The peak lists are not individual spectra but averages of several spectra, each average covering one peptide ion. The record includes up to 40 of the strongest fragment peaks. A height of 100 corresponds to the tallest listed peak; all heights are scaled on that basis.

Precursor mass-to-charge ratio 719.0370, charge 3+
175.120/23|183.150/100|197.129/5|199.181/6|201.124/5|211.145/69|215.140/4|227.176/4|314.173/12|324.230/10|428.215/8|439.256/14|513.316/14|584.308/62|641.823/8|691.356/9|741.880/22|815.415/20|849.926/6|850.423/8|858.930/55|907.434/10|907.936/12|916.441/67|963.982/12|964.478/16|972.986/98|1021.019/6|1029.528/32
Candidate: PLLDSFTVDHTRMEAPAVR [0.99]
Modified residues: none
Chemical formula: C94H151N27O29S
Monoisotopic mass: 2154.0892 Da
Share of listed intensity explained: 96%
Source protein: S-ribosylhomocysteine lyase (luxS, P45578)
Protein positions: 2-20
Interpreted peaks: 175.120 = y1, 183.150 = a2, 199.181 = LL-CO internal, 201.124 = TV internal, 211.145 = b2, 227.176 = LL internal, 324.230 = b3, 439.256 = b4, 513.316 = y5, 584.308 = y10^2+, 641.823 = y11^2+, 691.356 = y12^2+, 741.880 = y13^2+, 815.415 = y14^2+, 849.926 = y15-H2O^2+, 850.423 = y15-NH3^2+, 858.930 = y15^2+, 907.434 = y16-H2O^2+, 907.936 = y16-NH3^2+, 916.441 = y16^2+, 963.982 = y17-H2O^2+, 964.478 = y17-NH3^2+, 972.986 = y17^2+, 1021.019 = y18-NH3^2+, 1029.528 = y18^2+

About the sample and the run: Species sampled: Escherichia coli. Spectra were acquired by HCD fragmentation.